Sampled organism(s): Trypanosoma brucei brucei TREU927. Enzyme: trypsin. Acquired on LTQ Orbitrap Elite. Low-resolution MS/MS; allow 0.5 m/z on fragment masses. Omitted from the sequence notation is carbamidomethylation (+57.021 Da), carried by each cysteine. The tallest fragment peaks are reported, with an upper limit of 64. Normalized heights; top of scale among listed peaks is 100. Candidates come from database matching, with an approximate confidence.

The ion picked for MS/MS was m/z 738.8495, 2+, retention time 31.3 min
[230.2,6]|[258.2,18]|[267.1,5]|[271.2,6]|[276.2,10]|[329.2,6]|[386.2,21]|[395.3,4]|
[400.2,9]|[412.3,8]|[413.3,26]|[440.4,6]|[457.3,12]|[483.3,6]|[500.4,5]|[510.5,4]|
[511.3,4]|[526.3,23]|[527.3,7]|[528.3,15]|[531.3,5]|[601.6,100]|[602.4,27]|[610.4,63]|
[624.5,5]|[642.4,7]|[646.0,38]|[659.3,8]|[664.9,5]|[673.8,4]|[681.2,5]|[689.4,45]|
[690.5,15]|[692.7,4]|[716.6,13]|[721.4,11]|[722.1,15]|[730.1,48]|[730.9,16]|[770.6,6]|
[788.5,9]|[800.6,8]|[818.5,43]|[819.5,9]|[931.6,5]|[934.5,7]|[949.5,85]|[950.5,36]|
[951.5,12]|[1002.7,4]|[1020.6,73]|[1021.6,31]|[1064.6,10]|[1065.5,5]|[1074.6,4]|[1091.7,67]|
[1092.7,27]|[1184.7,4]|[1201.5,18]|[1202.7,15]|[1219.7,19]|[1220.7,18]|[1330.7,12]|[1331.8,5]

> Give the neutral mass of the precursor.
First m/z − 1.00728, then × 2: 1475.684 Da.

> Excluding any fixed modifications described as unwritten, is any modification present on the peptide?
No reportable modification.

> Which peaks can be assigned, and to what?
276.2 y2, 413.3 y3, 526.3 y4, 689.4 y5, 818.5 y6, 949.5 y7, 1020.6 y8, 1091.7 y9, 1219.7 y10, 610.4 y10++, 646.0 y11++, 258.2 b2, 386.2 b3, 457.3 b4, 528.3 b5, 659.3 b6, 788.5 b7, 951.5 b8, 1064.6 b9, 1201.5 b10, 1330.7 b11, 395.3 y3-H2O, 800.6 y6-H2O, 931.6 y7-H2O, 1002.7 y8-H2O, 1074.6 y9-NH3, 642.4 b6-NH3, 934.5 b8-NH3, 1184.7 b10-NH3, 230.2 a2, 500.4 a5, 601.6 b10++ or y10-H2O++, 730.1 prec-H2O++, 527.3 y4 M+1, 690.5 y5 M+1, 819.5 y6 M+1, 950.5 y7 M+1, 1021.6 y8 M+1, 1065.5 b9 M+1, 1092.7 y9 M+1, 1202.7 b10 M+1, 1220.7 y10 M+1, 1331.8 b11 M+1

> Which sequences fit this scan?
WAQAAMEYLHEK, 0.99

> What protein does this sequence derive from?
Uncharacterized protein (Tb10.389.1710, Q389D7), residues 37 to 48.